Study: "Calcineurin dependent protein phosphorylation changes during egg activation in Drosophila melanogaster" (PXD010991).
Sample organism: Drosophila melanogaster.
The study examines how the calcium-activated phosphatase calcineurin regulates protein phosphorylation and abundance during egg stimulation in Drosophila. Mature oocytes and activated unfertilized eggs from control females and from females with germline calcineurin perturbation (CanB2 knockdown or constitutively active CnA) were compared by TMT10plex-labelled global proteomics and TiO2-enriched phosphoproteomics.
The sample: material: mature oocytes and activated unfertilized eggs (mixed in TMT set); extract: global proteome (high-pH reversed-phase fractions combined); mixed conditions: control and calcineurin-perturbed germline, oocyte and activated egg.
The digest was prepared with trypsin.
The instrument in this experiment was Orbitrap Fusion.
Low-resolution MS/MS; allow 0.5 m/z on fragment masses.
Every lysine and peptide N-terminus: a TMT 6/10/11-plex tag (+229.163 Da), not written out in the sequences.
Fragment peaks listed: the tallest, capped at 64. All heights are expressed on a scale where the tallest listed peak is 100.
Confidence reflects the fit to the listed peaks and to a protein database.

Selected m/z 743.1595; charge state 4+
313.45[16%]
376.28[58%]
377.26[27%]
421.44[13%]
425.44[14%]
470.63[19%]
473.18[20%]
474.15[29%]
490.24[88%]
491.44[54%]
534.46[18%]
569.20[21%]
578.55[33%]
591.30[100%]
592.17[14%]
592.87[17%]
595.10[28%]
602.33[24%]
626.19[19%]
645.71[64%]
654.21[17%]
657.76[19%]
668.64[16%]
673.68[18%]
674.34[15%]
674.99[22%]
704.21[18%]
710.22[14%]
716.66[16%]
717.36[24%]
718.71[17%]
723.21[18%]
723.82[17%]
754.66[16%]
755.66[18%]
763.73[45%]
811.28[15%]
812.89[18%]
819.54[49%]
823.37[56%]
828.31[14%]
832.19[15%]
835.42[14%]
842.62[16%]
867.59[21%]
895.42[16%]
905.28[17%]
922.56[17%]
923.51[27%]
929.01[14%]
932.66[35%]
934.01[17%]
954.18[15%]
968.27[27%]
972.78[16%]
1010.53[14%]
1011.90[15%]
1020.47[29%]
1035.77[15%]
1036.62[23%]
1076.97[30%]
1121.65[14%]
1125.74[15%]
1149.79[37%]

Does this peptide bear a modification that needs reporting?
Yes. Reportable: oxidation on M12.

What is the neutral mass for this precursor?
2968.609 Da; that is (m/z − 1.00728) times 4.

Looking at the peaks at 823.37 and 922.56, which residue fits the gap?
Gap: 99.19 | Match: valine (V) | Residue mass: 99.07

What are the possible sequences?
1. YAMLDVLNTGAM(+15.99)IGQTLIDLTNK - 0.99

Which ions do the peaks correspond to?
376.28 = y1 | 490.24 = y2 | 591.30 = y3 | 592.17 = y3 iso1 | 595.10 = b3 | 723.21 = y11^2 | 763.73 = b12^2 | 819.54 = y5 | 823.37 = b5 | 832.19 = y13^2 | 922.56 = b6 | 932.66 = y6 | 968.27 = y16^2 | 1149.79 = b8

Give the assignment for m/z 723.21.
The peak at m/z 723.21 is y11^2: the last 11 residues (IGQTLIDLTNK), charge 2+.

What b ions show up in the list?
b3, b5, b6, b8 and b12.